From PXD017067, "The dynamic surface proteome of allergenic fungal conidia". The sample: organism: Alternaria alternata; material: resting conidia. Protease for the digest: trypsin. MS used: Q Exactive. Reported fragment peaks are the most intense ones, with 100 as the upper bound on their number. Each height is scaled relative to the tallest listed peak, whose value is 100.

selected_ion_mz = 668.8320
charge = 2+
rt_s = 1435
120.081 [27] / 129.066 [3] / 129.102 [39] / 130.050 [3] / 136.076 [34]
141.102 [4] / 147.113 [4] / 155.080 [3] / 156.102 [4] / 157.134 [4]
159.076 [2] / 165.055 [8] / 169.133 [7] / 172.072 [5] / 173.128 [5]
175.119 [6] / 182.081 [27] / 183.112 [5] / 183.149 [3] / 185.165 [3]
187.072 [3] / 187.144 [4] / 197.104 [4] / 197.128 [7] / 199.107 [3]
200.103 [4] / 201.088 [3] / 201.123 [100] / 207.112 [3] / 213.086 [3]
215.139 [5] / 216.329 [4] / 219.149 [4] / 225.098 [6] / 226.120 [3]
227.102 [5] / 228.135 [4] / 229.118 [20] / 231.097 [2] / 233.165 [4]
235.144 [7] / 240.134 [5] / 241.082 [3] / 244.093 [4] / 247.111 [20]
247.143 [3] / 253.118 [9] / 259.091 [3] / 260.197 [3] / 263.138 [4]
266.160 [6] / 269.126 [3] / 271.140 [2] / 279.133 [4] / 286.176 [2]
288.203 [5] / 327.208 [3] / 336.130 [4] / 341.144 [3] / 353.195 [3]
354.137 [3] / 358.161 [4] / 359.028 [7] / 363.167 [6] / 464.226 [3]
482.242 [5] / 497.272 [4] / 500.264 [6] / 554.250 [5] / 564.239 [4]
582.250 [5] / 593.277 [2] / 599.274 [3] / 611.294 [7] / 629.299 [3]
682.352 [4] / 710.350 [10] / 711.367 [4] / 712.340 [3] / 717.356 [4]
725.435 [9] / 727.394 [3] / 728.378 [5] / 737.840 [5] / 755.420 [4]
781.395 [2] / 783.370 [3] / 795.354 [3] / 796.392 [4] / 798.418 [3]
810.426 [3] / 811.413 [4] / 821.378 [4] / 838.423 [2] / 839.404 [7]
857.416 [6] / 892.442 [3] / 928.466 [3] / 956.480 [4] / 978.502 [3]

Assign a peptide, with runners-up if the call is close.
- DIESHKFVQAY (prob. 0.99)

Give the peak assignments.
immonium F 120.081; immonium Y 136.076; y1 182.081; a2 201.123; b2 229.118; y2 253.118; int(SHK) 353.195; b3 358.161; y3-H2O 363.167; int(SHKF) 500.264; b5-H2O 564.239; b5 582.250; a6 682.352; b6 710.350; y6 755.420; b7-H2O 839.404; b7 857.416; b8 956.480

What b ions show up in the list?
b2, b3, b5, b6, b7 and b8.

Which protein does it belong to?
40S ribosomal protein S19 (AA0117_g7417, A0A4Q4NC82, Alternaria alternata), residues 8 to 18 (other genes whose proteins hold it: 1).